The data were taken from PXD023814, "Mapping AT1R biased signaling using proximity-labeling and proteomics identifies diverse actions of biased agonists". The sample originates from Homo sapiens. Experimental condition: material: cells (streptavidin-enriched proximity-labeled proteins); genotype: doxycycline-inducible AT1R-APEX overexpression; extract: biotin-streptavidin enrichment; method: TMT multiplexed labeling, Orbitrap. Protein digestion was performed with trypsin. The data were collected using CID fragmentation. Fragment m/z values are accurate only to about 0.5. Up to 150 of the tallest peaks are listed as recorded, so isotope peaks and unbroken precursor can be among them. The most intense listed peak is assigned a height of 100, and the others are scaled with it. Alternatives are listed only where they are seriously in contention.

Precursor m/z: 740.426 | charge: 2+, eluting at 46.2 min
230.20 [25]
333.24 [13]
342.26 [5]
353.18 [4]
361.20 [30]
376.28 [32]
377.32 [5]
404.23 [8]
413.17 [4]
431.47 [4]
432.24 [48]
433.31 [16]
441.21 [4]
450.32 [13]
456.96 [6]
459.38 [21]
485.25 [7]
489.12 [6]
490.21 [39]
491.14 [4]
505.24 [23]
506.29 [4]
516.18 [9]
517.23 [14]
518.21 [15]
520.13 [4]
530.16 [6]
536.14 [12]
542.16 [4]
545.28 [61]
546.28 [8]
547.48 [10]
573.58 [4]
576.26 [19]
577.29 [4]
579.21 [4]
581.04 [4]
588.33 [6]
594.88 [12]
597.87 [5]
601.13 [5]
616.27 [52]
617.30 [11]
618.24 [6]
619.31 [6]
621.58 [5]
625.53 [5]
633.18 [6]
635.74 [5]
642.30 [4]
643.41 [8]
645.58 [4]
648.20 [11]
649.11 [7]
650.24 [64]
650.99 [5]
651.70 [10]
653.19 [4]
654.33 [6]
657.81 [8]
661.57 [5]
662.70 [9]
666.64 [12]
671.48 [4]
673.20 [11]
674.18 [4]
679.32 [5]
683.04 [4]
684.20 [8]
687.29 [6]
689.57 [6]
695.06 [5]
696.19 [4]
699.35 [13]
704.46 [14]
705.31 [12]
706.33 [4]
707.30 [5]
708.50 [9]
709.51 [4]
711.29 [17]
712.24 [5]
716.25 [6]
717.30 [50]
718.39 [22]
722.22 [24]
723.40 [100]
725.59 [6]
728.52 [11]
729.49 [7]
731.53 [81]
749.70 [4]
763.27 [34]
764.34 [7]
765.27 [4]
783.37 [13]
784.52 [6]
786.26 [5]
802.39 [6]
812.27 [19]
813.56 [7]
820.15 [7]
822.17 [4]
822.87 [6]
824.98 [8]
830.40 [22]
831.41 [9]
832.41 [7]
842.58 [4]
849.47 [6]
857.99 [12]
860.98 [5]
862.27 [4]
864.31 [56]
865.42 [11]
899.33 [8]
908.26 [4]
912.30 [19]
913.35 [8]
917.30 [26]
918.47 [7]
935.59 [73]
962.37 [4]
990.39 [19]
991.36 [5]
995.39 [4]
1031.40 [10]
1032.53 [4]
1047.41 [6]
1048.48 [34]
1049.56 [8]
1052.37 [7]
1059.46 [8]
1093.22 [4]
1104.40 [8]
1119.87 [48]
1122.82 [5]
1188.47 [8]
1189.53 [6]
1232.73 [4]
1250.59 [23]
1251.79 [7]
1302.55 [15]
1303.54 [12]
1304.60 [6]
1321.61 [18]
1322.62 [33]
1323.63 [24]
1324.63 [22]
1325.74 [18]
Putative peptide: [TMT6plex]-MALATLC[Carbamidomethyl]GGK[TMT6plex]
Posterior probability: 0.99
Formula: C58[13C]8H116N14[15N]2O17S2
Bonds covered: 9 of 9
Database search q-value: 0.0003
From protein: Dystrobrevin alpha (DTNA, Q9Y4J8)
Protein's organism: Homo sapiens
Observed mass: 1478.837 Da
Order taken from the database: none
Peak labels: [(333.24, "a1"), (361.20, "b1"), (376.28, "y1"), (377.32, "y1 iso1"), (404.23, "a2"), (432.24, "b2"), (490.21, "y3"), (491.14, "y3 iso1"), (517.23, "a3"), (545.28, "b3"), (546.28, "b3 iso1"), (588.33, "a4"), (616.27, "b4"), (617.30, "b4 iso1"), (650.24, "y4"), (699.35, "b5-18"), (717.30, "b5"), (718.39, "b5 iso1"), (731.53, "precursor-18^2"), (763.27, "y5"), (764.34, "y5 iso1"), (812.27, "b6-18"), (830.40, "b6"), (831.41, "b6 iso1"), (864.31, "y6"), (865.42, "y6 iso1"), (935.59, "y7"), (990.39, "b7"), (991.36, "b7 iso1"), (1031.40, "y8-17"), (1032.53, "y8-17 iso1"), (1047.41, "b8"), (1048.48, "y8"), (1049.56, "y8 iso1"), (1104.40, "b9"), (1119.87, "y9")]